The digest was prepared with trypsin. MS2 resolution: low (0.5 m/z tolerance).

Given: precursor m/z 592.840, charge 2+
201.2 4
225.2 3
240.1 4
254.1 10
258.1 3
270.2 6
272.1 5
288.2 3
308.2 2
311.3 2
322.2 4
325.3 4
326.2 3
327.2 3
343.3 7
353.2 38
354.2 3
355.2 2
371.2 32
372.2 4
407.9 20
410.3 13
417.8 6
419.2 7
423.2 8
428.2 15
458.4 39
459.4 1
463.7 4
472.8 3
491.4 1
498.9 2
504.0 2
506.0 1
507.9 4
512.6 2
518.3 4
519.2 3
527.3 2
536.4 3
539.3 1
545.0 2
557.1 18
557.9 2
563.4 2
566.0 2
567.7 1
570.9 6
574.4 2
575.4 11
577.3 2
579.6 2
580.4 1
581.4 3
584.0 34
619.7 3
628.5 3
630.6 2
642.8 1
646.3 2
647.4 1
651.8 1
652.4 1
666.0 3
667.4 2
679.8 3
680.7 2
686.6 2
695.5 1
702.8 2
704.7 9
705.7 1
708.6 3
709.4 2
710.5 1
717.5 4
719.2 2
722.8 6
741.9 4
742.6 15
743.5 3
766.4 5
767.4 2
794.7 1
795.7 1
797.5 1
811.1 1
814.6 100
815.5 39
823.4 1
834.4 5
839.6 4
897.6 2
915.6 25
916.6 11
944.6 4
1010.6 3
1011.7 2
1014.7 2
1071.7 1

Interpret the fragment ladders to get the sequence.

In neutral form, the 2+ precursor at m/z 592.840 has a mass of 1183.665 Da.

y ions in order from the C-terminus, measured from water plus a proton (19.018):
y2 288.2: +269.2 = a gap that may be L/I + R (this step gives no order)
y3 419.2: +131.0 = M
y4 518.3: +99.1 = V
y5 646.3: +128.0 = K/Q
y6 717.5: +71.2 = A
y7 814.6: +97.1 = P
y8 915.6: +101.0 = T
From: last y ion; to: whole peptide (MH+); difference: 269.1 = a gap that may be L/I + R (this step gives no order)

b-ion series, N-terminus onward, starting at 1.007 (a proton):
b 371.2: +370.2 = unidentified residues
b 667.4: +296.2 = unidentified residues
b 766.4: +99.0 = V
b 1010.6: +244.2 = a gap that may be D + E, or F + P, or L/I + M, or M(+15.99) + P (this step gives no order)
MH+ minus water minus the last b ion: 156.1 = R

Given the precursor mass, the b ion at 1010.6 and the y ion at 288.2 break bonds that are 113.1 apart: L/I

That gives (269.1 Da)TPA(K/Q)VMLR; these steps do not settle the rest. Each L may be isoleucine.

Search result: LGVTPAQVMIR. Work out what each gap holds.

269.1: LGV, 269.174 by calculation
Whole peptide: calculated 1183.675 Da, measured 1183.665.

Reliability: very strong
Ions assigned:
814.6  y7
458.4  y8^2
815.5  y7+i
353.2  b4-H2O
584.0  precursor-H2O^2
371.2  b4
915.6  y8
407.9  y7^2
916.6  y8+i
343.3  a4
419.2  y3
766.4  b8
518.3  y4
372.2  b4+i
717.5  y6
354.2  b4-H2O+i
1010.6  b10
536.4  y10^2
288.2  y2
646.3  y5
667.4  b7
767.4  b8+i
1011.7  b10+i